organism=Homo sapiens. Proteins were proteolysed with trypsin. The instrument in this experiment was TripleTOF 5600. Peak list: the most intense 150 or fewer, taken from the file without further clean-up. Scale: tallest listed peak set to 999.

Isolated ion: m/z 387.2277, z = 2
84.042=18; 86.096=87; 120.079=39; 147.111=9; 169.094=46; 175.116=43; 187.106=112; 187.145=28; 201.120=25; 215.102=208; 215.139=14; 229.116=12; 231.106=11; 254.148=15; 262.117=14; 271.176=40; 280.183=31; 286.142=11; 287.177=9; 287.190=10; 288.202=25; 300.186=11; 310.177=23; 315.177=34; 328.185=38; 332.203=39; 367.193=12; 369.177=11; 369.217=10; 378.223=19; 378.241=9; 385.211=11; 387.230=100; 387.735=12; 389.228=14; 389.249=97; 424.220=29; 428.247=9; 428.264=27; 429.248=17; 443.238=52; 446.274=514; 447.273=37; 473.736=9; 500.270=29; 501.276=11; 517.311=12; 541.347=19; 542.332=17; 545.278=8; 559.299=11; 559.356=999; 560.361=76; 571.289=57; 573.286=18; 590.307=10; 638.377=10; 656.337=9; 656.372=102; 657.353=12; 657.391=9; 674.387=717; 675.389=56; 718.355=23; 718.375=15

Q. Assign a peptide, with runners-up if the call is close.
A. VDLGTLR
How sure: very strong, 99%

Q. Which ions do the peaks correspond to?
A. L/I immonium at 86.096, y(1) at 175.116, a(2) at 187.106, int. TL-CO at 187.145, b(2) at 215.102, int. TL at 215.139, int. DL at 229.116, y(2)-NH3 at 271.176, y(5)(2+) at 280.183, y(2) at 288.202, a(3) at 300.186, b(3)-H2O at 310.177, b(3) at 328.185, b(4)-H2O at 367.193, parent-H2O(2+) at 378.223, b(4) at 385.211, parent(2+) at 387.230, parent(2+) 13C at 387.735, y(3) at 389.249, y(4)-H2O at 428.264, y(4)-NH3 at 429.248, y(4) at 446.274, y(4) 13C at 447.273, y(5)-H2O at 541.347, y(5)-NH3 at 542.332, y(5) at 559.356, y(5) 13C at 560.361, y(6)-H2O at 656.372, y(6)-NH3 at 657.353, y(6) at 674.387, y(6) 13C at 675.389

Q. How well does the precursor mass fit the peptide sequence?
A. The theoretical m/z is 387.2294, which gives an error of -4.5 ppm.

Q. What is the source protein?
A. HLA class I histocompatibility antigen, A alpha chain (HLA-A, P04439), residues 100 to 106.

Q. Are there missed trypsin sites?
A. No, none.

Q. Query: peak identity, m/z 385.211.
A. That peak, m/z 385.211, is b(4): the first 4 residues (VDLG), charge 1+.